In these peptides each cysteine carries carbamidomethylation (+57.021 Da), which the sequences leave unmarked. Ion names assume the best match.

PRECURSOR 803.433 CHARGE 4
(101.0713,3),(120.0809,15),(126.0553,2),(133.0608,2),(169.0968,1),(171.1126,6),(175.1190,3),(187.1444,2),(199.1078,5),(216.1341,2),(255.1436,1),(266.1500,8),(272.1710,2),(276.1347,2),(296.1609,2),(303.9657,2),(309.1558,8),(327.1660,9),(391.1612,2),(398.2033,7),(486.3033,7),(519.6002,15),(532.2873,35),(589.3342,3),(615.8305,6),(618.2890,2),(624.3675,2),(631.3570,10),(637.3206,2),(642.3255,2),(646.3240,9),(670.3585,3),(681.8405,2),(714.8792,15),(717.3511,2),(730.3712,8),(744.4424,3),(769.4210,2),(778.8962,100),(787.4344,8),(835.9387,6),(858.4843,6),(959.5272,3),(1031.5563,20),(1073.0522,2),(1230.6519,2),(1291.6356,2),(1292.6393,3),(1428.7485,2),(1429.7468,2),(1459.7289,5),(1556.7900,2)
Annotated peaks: 101.07 Q immonium, 120.08 F immonium, 169.10 PA internal, 171.11 a2, 175.12 y1, 199.11 b2, 266.15 PPA internal, 296.16 b3, 309.16 PTQ-H2O internal, 327.17 PTQ internal, 398.20 PTQA internal, 486.30 y4, 519.60 y14(3+), 589.33 PPPSPL internal, 624.37 PTQAIL internal, 637.32 y11-H2O(2+), 642.33 PFPTQA internal, 646.32 y11(2+), 681.84 y12(2+), 730.37 y13(2+), 769.42 b8-H2O, 778.90 y14(2+), 787.43 b8, 1031.56 b10, 1291.64 y11, 1292.64 y11+i, 1428.75 b14, 1429.75 b14+i, 1459.73 y13, 1556.79 y14
Top candidate: TPPPPSPLPFPTQAILPPAPSSYFSHPTIR
Certainty: 0.90
Mods: none | Elemental formula: C153H228N36O40 | Monoisotopic mass: 3209.6914 Da | Intensity explained: 70% | Source protein: Nuclear factor 1 B-type (Nfib, P97863) | Residues: 359-388 | Precursor neutral mass: 3209.703 Da
Apparently also in the isolation window: FDGALNVDLTEFQTNLVPYPR [z=3] - 272.17 y2, 391.16 b4, 532.29 y4, 618.29 b6, 631.36 y5, 717.35 b7, 744.44 y6, 858.48 y7, 959.53 y8

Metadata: Species: Mus musculus. Experimental condition: strain: mHippoE-2; material: hippocampal cell line lysate; extract: RNA pulldown, streptavidin-agarose, biotin elution. Proteins were digested with trypsin. Acquired on Q Exactive HF.